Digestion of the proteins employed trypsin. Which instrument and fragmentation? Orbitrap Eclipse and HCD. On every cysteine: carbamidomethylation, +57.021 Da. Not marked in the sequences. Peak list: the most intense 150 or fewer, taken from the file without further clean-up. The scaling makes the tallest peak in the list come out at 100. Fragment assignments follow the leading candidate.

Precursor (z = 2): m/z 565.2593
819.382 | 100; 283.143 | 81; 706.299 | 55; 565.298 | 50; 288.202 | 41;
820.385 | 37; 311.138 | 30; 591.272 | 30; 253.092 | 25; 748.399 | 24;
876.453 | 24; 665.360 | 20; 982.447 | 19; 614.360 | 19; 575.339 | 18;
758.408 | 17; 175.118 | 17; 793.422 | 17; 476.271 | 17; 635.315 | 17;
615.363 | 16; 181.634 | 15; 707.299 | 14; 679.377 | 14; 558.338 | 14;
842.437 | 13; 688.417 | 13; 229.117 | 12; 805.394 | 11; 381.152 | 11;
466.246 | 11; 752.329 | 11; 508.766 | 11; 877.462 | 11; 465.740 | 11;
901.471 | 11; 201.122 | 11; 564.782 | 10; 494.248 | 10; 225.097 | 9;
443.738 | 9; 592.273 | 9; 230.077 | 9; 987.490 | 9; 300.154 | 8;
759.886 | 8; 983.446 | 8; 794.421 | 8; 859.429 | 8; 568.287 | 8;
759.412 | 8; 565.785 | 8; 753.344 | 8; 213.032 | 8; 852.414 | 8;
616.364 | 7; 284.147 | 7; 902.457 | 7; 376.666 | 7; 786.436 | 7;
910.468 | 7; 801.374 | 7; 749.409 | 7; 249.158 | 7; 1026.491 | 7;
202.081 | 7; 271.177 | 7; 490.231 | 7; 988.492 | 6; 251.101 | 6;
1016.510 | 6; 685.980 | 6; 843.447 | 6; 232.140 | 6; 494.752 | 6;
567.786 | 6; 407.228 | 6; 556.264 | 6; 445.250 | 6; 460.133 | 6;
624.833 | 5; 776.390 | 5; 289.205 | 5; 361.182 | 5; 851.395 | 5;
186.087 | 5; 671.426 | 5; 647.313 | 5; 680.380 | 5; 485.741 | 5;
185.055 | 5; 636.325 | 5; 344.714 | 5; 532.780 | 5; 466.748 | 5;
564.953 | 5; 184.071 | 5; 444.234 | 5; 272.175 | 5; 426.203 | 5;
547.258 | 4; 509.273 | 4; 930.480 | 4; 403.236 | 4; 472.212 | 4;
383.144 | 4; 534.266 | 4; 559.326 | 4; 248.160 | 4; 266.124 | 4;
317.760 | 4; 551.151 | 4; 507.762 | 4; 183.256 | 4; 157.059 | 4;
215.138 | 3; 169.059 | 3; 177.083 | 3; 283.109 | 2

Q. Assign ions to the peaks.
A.
  175.118 y1
  232.140 y2
  361.182 y3
  591.272 y5
  706.299 y6
  819.382 y7
  982.447 y8
  311.138 b2
  472.212 y4-H2O
  801.374 y7-H2O
  283.143 a2
  284.147 a2 isotope
  592.273 y5 isotope
  707.299 y6 isotope
  820.385 y7 isotope
  983.446 y8 isotope

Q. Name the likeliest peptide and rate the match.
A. FYLDTEEGR, 99%
Looks chimeric with: NDDDIINGVR/2 at m/z 565.77, with b2 230.077, y4 445.250, b4 460.133, y5 558.338, y8 901.471